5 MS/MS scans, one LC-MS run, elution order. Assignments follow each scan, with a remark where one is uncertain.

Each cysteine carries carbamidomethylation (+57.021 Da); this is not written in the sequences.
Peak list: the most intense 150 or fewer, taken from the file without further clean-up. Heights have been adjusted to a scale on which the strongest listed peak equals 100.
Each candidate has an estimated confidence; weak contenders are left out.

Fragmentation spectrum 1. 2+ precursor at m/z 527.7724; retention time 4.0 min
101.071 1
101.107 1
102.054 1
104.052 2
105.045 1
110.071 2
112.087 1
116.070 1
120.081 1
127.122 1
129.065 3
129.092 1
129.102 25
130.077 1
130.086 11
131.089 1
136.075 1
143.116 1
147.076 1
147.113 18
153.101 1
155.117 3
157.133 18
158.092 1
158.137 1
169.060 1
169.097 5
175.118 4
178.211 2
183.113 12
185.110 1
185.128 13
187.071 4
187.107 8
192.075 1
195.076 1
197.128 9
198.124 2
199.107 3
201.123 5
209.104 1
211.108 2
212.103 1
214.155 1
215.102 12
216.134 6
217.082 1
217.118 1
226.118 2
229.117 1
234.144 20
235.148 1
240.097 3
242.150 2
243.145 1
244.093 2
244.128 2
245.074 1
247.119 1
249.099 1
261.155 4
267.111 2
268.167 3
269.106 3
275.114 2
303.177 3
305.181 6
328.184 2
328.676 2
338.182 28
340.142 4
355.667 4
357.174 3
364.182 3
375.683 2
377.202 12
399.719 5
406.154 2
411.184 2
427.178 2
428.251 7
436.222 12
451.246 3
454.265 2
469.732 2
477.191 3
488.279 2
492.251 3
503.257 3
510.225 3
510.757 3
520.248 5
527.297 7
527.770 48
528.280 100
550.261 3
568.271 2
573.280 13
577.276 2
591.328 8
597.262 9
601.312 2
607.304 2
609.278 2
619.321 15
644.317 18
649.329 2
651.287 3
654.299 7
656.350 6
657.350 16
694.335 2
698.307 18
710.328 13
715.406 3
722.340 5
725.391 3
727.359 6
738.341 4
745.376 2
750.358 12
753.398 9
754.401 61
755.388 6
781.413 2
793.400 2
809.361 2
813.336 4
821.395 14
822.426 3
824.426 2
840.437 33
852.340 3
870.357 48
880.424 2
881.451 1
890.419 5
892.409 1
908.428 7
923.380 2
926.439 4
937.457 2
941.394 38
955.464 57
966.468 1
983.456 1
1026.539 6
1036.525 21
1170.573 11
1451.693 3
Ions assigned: no ion series assigned
Candidate: no confident match
Observed mass: 1053.530 Da

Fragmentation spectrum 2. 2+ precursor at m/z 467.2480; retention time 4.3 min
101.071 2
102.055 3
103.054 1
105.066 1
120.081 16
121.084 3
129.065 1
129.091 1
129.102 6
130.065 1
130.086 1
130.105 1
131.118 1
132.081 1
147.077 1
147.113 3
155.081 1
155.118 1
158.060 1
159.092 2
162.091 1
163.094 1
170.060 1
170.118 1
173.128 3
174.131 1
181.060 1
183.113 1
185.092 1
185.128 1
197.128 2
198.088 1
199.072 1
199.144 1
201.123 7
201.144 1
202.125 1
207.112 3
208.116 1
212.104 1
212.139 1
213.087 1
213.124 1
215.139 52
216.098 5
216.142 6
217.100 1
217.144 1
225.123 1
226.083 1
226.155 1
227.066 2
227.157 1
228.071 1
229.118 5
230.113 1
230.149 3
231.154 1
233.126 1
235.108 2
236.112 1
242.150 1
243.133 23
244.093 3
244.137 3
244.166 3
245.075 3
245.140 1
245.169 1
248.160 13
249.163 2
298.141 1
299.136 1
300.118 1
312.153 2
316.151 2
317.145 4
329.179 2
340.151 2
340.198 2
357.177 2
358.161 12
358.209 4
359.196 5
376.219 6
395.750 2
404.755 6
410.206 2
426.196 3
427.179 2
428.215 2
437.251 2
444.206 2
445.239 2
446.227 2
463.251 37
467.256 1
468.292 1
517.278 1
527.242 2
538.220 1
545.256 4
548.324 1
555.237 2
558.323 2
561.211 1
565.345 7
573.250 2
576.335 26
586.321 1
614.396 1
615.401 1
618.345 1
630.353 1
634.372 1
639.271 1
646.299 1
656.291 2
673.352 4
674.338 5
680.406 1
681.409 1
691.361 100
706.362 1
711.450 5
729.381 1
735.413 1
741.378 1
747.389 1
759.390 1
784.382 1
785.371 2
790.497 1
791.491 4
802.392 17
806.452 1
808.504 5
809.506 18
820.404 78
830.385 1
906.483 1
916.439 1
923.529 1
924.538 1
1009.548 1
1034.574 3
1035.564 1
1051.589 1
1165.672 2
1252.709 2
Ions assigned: no ion series assigned
Candidate: no confident match
Observed mass: 932.481 Da

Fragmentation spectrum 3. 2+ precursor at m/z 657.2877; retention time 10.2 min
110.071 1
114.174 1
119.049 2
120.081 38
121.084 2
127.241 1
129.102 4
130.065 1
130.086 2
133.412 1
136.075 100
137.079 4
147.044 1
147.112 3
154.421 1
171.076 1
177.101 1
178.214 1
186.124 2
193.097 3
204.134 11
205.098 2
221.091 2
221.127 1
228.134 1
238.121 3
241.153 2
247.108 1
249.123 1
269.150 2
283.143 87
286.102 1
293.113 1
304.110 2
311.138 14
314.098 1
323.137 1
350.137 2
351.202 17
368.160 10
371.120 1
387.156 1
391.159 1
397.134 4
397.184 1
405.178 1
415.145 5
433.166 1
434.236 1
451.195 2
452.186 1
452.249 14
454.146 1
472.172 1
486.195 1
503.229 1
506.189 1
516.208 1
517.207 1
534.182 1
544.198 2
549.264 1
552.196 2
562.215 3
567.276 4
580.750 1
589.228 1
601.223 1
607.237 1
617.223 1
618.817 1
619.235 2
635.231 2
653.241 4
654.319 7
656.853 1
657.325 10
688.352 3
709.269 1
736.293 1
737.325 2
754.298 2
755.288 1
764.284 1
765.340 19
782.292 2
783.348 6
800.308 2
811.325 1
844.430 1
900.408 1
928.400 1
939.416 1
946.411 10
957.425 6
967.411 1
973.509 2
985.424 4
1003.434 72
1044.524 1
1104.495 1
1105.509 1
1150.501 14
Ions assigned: no ion series assigned
Candidate: no peptide assigned
Observed mass: 1312.561 Da

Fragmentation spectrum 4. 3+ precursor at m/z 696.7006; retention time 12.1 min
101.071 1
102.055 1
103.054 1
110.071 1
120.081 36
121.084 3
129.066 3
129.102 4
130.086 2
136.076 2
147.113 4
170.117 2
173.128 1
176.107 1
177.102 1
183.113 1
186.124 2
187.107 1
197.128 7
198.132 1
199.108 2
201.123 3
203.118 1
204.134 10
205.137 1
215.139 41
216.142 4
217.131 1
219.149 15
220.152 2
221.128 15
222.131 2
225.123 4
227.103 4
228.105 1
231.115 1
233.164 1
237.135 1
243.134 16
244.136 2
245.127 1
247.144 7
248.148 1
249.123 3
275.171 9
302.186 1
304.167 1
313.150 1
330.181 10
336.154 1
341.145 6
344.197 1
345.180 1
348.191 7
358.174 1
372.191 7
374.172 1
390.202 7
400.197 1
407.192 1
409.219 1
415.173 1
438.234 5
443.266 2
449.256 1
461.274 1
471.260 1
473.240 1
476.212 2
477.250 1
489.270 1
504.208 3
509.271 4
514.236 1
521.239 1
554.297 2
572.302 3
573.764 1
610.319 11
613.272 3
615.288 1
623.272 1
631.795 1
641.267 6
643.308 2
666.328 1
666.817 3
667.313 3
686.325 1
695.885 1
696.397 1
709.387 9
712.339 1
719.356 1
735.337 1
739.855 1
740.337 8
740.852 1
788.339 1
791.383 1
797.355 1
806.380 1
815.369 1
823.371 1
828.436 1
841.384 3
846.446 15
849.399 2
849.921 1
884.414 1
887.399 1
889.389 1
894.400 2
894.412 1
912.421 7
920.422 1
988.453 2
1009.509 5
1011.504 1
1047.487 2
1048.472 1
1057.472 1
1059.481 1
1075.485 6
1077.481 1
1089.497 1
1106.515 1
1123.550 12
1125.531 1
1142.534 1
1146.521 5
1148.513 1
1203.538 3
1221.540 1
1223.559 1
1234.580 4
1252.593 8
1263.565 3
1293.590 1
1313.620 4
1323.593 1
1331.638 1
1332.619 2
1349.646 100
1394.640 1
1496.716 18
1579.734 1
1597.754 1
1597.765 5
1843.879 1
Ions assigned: no ion series assigned
Candidate: none found
Observed mass: 2087.080 Da

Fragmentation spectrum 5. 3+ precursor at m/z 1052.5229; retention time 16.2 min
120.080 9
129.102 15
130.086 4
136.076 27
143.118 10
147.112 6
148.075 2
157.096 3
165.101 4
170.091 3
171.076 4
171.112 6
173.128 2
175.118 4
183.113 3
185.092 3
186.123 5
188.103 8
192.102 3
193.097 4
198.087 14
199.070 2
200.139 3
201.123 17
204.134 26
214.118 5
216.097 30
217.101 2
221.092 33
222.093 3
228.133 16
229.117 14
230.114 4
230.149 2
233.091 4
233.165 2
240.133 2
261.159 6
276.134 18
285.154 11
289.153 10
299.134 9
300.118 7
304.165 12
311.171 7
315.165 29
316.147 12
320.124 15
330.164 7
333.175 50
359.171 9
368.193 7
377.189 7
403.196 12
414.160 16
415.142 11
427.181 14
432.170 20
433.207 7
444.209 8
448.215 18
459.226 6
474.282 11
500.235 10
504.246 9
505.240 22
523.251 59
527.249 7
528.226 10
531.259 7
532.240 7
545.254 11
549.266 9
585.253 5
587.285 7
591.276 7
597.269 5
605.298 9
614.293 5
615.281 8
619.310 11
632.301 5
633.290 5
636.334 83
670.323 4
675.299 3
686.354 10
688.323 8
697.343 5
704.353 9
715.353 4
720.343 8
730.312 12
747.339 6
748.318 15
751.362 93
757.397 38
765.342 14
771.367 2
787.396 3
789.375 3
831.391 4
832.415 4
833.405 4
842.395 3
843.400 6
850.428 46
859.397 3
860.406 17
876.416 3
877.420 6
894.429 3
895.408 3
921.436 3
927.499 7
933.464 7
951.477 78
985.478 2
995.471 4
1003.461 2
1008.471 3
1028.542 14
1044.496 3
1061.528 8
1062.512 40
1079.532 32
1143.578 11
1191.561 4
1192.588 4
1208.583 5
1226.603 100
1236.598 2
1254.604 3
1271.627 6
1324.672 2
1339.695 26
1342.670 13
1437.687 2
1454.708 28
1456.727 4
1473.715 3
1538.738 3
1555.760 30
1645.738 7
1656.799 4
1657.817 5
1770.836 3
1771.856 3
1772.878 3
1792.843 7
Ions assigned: no ion series assigned
Candidate: unassigned
Observed mass: 3154.547 Da

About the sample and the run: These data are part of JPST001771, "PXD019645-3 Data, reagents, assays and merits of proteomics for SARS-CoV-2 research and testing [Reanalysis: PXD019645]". Sample details: material: cells. Peptides were generated by digestion with trypsin. What were the spectra measured on? Orbitrap Fusion Lumos.